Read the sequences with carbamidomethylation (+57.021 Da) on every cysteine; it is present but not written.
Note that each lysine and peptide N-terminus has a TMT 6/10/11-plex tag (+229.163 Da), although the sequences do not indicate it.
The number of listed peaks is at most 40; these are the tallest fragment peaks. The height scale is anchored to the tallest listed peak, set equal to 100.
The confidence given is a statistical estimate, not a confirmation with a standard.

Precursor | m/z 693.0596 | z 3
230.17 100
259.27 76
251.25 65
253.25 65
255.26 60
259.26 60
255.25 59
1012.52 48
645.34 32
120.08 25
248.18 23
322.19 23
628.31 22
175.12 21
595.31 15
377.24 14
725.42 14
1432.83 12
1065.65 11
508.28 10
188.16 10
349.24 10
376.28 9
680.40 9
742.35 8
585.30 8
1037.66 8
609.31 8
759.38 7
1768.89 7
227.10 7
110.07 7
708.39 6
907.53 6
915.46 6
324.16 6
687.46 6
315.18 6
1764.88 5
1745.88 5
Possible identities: {"FMSLKPGVNPPEFR": "very high"}
Calculated mass: 2076.1596 Da | Mass error: -1.3 ppm | Explained intensity: 44% | Cleavages seen: 10 of 13 | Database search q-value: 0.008 | Protein match: Vitellogenin (MGAL_10B083961, A0A8B6F3S5) | Protein's organism: Mytilus galloprovincialis | Observed mass: 2076.157 Da | Termini: one end was not made by the enzyme | Residues the ladder does not order: G7-V8, P10-E12
Matched peaks: {"Imm-F": 120.08, "y1": 175.12, "whole tag": 230.17, "y2": 322.19, "int PPE": 324.16, "a1": 349.24, "b1": 377.24, "b2": 508.28, "b3": 595.31, "y5-NH3": 628.31, "y5": 645.34, "a4": 680.40, "b4": 708.39, "y6-NH3": 742.35, "y6": 759.38, "y8": 915.46, "y9": 1012.52, "a5": 1037.66, "b5": 1065.65, "b9": 1432.83}

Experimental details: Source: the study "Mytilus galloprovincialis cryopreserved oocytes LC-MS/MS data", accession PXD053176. Taxon: Mytilus galloprovincialis. Experimental condition: material: oocytes; multiplexed conditions: seawater control, DMSO 1.5 M, ethylene glycol 1.5 M, each cryoprotectant with flash freezing or monitored slow freezing; fraction: 8. Protease for the digest: trypsin. Recorded on LTQ Orbitrap Elite.